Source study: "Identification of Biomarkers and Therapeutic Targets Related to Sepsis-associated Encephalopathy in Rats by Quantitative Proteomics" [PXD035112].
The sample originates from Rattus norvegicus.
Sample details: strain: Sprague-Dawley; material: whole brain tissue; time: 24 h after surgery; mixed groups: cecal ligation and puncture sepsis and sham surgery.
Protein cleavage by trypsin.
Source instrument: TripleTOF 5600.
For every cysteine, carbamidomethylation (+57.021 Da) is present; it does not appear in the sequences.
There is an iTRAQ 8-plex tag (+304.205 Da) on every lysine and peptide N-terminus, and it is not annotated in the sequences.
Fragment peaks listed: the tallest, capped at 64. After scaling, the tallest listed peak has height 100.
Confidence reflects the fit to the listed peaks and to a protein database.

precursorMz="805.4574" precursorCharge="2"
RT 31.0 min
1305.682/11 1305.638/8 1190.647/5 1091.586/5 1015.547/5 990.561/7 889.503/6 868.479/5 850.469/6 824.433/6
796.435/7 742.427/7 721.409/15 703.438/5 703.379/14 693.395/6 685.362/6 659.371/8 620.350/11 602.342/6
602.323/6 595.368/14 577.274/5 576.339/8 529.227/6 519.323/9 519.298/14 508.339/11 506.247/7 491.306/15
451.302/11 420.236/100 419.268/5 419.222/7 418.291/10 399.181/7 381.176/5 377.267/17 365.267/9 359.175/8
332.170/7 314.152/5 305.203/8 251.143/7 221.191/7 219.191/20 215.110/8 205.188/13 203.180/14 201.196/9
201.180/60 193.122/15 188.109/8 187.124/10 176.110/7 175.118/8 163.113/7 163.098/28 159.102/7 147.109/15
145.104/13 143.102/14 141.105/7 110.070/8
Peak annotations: 420.24 (b1); 491.31 (a2); 508.34 (y2); 519.30 (b2); 595.37 (y3); 602.34 (b3-H2O); 620.35 (b3); 703.38 (b4-H2O); 721.41 (b4); 742.43 (y4); 796.44 (precursor-H2O++); 850.47 (b5-H2O); 868.48 (b5); 889.50 (y5); 990.56 (y6); 1015.55 (b6); 1091.59 (y7); 1190.65 (y8)
Peptide matches:
#1 DVTTFFSGK (99%)
Modified residues: only the fixed ones
Formula: C60[13C]14H116N16[15N]2O21
Calculated mass: 1608.8973 Da
Intensity explained: 35%
Cleavages seen: 7 of 8
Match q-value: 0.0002
Protein's organism: Rattus norvegicus
Observed mass: 1608.900 Da